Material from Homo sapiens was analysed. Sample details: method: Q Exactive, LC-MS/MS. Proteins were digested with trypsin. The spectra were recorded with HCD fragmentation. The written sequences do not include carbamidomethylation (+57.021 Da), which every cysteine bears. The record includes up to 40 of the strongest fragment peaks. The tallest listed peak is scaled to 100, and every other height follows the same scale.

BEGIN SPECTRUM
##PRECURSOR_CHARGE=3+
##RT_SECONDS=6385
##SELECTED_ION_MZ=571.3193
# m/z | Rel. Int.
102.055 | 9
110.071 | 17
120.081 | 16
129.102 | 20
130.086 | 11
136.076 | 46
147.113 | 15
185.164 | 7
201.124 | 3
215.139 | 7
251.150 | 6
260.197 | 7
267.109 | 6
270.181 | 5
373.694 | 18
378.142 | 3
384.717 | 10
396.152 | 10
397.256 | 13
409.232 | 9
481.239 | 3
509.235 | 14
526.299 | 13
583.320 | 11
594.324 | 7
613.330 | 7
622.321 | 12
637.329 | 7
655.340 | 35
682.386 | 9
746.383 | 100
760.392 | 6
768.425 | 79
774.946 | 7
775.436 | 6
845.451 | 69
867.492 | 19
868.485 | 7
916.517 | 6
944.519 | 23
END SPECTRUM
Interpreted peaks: y(1) (147.11), y(2) (260.20), y(3) (397.26), y(4) (526.30), y(5) (655.34), y(6) (768.43), y(6)++ (384.72), y(7) (867.49), y(13)++ (774.95), b(6) (746.38), b(6)++ (373.69), b(7) (845.45), b(8) (944.52), y(1)-H2O (129.10), y(1)-NH3 (130.09), y(5)-H2O (637.33), int(TL) (215.14), int(HL) (251.15), int(EH) (267.11), int(EEH-H2O) (378.14), int(EEH) (396.15), int(LEEH) (509.24), int(PRTLD) (583.32), int(PRTLDV) (682.39), immonium E (102.06), immonium H (110.07), immonium Y (136.08)
Candidate: YPRTLDVVLEEHLK
Assignment confidence: secure
Modified residues: none
Formula: C78H126N20O23
Calculated mass: 1710.9305 Da
Precursor mass error: +3.3 ppm
Bond coverage: 9 of 13
Species: Homo sapiens
Precursor neutral mass: 1710.936 Da